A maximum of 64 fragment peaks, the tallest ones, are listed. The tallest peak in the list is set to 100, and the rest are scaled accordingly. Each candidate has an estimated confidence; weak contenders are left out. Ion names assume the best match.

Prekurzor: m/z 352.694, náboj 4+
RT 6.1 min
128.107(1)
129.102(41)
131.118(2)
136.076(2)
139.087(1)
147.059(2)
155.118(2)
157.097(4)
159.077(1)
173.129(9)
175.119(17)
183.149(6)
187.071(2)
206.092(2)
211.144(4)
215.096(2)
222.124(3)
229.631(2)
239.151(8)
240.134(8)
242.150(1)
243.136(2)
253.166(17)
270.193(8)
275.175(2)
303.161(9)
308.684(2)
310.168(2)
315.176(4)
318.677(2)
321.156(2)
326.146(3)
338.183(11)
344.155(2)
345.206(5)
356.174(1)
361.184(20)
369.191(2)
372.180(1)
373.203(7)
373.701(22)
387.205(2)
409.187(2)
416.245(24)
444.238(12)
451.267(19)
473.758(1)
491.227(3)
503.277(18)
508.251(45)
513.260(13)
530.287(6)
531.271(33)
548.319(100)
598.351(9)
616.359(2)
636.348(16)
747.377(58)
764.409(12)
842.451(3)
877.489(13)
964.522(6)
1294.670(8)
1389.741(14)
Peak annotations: 175.12 -> y(1) +R, 361.18 -> y(3) +GE, 508.25 -> y(4) +F, 636.35 -> y(5) +K, 318.68 -> y(5)++, 764.41 -> y(6) +Q, 877.49 -> y(7) +I, 964.52 -> y(8) +S, 1294.67 -> y(11) +RCA, 270.19 -> b(2) +LR, 373.20 -> b(3) +C, 444.24 -> b(4) +A, 531.27 -> b(5) +S, 344.16 -> y(3)-NH3, 491.23 -> y(4)-NH3, 747.38 -> y(6)-NH3, 373.70 -> y(6)-H2O++, 473.76 -> y(8)-H2O++, 253.17 -> b(2)-NH3, 356.17 -> b(3)-NH3, 513.26 -> b(5)-H2O, 345.21 -> a(3), 416.25 -> a(4), 503.28 -> a(5), 159.08 -> internal AS, 187.07 -> internal GE, 242.15 -> internal IQ
Candidate sequences:
- LRCASIQKFGER (confidence 99%)
PTMs: none
Calculated mass: 1406.7453 Da
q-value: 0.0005
Source protein: Albumin (ALB, P02769)
Location: 221-232
Precursor neutral mass: 1406.747 Da
Residues the ladder does not order: G10-E11

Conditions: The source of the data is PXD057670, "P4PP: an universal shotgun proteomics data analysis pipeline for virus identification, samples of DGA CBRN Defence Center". Conditions of this sample: strain: Vero; material: cell culture supernatant; extract: SP3 bead-based trypsin digest. The proteins underwent trypsin digestion. The measurements were made on Q Exactive.